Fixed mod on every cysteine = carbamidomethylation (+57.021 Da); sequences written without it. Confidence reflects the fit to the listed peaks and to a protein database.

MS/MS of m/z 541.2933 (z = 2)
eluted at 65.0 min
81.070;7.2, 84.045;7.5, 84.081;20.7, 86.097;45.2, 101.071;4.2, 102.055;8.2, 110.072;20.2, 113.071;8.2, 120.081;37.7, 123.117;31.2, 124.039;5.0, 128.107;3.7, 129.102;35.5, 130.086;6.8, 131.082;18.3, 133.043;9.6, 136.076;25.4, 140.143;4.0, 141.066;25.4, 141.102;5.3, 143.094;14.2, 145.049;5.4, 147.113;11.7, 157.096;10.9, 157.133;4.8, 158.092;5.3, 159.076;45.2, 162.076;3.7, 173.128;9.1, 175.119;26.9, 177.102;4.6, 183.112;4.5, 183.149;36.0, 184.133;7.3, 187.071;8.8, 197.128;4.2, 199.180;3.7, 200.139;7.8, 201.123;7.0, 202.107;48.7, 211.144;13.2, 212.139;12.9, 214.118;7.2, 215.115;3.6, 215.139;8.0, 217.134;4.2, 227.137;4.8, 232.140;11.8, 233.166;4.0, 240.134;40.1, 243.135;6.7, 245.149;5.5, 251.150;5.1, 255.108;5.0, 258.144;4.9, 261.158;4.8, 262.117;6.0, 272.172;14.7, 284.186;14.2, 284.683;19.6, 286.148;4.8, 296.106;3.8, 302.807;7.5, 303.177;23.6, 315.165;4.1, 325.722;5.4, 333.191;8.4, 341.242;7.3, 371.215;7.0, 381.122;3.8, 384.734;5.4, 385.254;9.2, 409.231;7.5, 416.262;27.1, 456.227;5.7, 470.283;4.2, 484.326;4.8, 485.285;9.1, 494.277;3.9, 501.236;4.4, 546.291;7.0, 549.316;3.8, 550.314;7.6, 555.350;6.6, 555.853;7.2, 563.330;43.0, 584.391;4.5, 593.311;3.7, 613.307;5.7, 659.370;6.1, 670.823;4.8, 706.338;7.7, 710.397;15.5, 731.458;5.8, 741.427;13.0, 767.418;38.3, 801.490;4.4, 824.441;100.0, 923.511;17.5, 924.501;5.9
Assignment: GTVGGFFLAGR
Estimated probability: 99%
Modified residues: none
Elemental formula: C50H76N14O13
Monoisotopic mass: 1080.5716 Da
Error: +0.4 ppm
Intensity explained: 50%
Cleavages seen: 9 of 10
From protein: Sodium/glucose cotransporter 1 (Slc5a1, Q8C3K6)
Species: Mus musculus
Neutral mass: 1080.572 Da
Order not shown by the fragments: G1-T2
Interpreted peaks: imm. L/I at 86.10, imm. F at 120.08, int VG-CO at 129.10, a2 at 131.08, b2-H2O at 141.07, int VG at 157.10, y1-NH3 at 158.09, b2 at 159.08, int TV-CO at 173.13, y1 at 175.12, int TV-H2O at 183.11, int TV at 201.12, int VGG at 214.12, y2-NH3 at 215.12, y2 at 232.14, int FL-CO at 233.17, b3-H2O at 240.13, b3 at 258.14, int FL at 261.16, int GGF at 262.12, y3-NH3 at 286.15, y3 at 303.18, b4 at 315.17, y4 at 416.26, y5 at 563.33, y6 at 710.40, y7 at 767.42, y8 at 824.44, y9 at 923.51

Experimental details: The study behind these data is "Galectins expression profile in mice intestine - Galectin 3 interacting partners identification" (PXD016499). Sample source (organism): Mus musculus. Conditions of this sample: strain: C57BL/6; material: jejunum enterocytes. The peptides result from digestion with trypsin. Fragmentation: HCD.